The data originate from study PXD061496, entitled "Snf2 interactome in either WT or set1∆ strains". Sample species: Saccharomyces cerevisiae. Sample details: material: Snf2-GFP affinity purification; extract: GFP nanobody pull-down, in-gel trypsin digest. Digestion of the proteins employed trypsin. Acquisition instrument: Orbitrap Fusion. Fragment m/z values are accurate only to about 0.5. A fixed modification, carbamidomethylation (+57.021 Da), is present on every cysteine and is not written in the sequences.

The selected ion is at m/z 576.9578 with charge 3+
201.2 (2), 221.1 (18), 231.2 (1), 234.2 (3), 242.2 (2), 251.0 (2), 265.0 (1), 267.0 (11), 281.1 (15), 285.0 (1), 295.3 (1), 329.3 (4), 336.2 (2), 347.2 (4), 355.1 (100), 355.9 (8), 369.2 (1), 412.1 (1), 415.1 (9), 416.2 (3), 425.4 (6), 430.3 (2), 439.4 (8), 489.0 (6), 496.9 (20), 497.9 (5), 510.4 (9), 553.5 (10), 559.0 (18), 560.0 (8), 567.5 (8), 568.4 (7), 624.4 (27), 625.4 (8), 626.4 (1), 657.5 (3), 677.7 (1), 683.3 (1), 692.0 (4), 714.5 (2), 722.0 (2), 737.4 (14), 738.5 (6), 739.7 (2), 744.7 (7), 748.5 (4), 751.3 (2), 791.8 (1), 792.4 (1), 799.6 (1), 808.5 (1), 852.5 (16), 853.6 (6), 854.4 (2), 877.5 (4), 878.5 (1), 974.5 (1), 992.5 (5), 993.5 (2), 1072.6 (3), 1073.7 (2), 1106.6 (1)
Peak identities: 234.2 = y2 | 242.2 = b2 | 347.2 = y3 | 439.4 = b7++ | 496.9 = b8++ or y12+++ | 510.4 = y4 | 553.5 = b9++ | 624.4 = y5 | 625.4 = y5 isotope | 657.5 = b5 | 692.0 = b11++ | 714.5 = b6 | 737.4 = y6 | 738.5 = y6 isotope | 744.7 = y12++ | 748.5 = b12++ | 852.5 = y7 | 853.6 = y7 isotope | 877.5 = b7 | 878.5 = b7 isotope | 992.5 = b8 | 993.5 = b8 isotope | 1072.6 = y9 | 1073.7 = y9 isotope
Candidate sequences:
1. LKHYN(deam)GYDINYISK: 95%
Molecular formula: C80H117N19O24
Theoretical neutral mass: 1727.8519 Da
Cleavages seen: 9 of 13
Order taken from the database: L1-K2, H3-N5, S13-K14